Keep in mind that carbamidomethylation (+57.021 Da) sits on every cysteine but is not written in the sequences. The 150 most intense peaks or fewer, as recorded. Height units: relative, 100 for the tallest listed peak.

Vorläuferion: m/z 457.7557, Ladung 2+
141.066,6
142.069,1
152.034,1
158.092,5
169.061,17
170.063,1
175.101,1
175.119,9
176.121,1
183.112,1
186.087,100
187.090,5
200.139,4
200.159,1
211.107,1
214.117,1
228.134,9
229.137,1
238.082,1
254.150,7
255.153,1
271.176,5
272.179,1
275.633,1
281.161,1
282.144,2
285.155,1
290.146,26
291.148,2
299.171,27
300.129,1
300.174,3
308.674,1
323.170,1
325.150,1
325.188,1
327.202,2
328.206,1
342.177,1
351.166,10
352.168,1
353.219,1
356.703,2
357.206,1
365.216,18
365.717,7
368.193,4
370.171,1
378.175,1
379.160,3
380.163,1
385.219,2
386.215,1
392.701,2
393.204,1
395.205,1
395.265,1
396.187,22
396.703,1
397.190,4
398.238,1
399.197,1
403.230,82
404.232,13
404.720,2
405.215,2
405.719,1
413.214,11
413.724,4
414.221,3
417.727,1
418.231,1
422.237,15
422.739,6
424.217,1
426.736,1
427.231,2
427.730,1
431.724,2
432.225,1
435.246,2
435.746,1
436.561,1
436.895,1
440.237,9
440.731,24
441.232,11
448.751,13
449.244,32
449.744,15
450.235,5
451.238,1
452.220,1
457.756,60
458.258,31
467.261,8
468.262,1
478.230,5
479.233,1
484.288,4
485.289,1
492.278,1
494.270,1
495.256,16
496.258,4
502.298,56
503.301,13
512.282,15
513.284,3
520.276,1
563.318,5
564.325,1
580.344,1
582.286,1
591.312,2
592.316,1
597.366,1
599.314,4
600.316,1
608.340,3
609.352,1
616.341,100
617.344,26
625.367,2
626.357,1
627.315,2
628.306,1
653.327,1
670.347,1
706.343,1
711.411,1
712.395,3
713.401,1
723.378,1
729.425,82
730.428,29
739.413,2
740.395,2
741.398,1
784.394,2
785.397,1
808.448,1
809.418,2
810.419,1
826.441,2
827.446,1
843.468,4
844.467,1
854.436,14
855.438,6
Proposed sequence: ANLNVLDR [99%]
Mass error: -1.4 ppm | Bond coverage: 7 of 7 | Precursor neutral mass: 913.497 Da | Residues the ladder does not order: none
Assigned peaks:
mz,ion
158.092,a2
169.061,b2-17
170.063,b2-17 iso1
175.119,y1
176.121,y1 iso1
186.087,b2
187.090,b2 iso1
200.139,int. NL-28
214.117,int. NV
228.134,int. NL
229.137,int. NL iso1
271.176,a3
272.179,a3 iso1
281.161,b3-18
282.144,b3-17
290.146,y2
291.148,y2 iso1
299.171,b3
300.174,b3 iso1
308.674,y5(2+)
327.202,int. LNV
328.206,int. LNV iso1
342.177,int. NLN
356.703,y6-17(2+)
357.206,y6-17(2+) iso1
365.216,y6(2+)
365.717,y6(2+) iso1
385.219,y3-18
395.205,b4-18
396.187,b4-17
397.190,b4-17 iso1
403.230,y3
404.232,y3 iso1
413.214,b4
413.724,y7-17(2+)
414.221,b4 iso1
422.237,y7(2+)
422.739,y7(2+) iso1
448.751,prec-18(2+)
449.244,prec-17(2+)
449.744,prec-17(2+) iso1
457.756,prec(2+)
458.258,prec(2+) iso1
484.288,y4-18
485.289,y4-18 iso1
494.270,b5-18
495.256,b5-17
496.258,b5-17 iso1
502.298,y4
503.301,y4 iso1
512.282,b5
513.284,b5 iso1
599.314,y5-17
600.316,y5-17 iso1
608.340,b6-17
616.341,y5
617.344,y5 iso1
625.367,b6
711.411,y6-18
712.395,y6-17
713.401,y6-17 iso1
729.425,y6
730.428,y6 iso1
740.395,b7
741.398,b7 iso1
826.441,y7-17
827.446,y7-17 iso1
843.468,y7
844.467,y7 iso1

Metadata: Sample conditions: run type: standard. For these spectra the fragmentation method was HCD. The peptides are synthetic standards.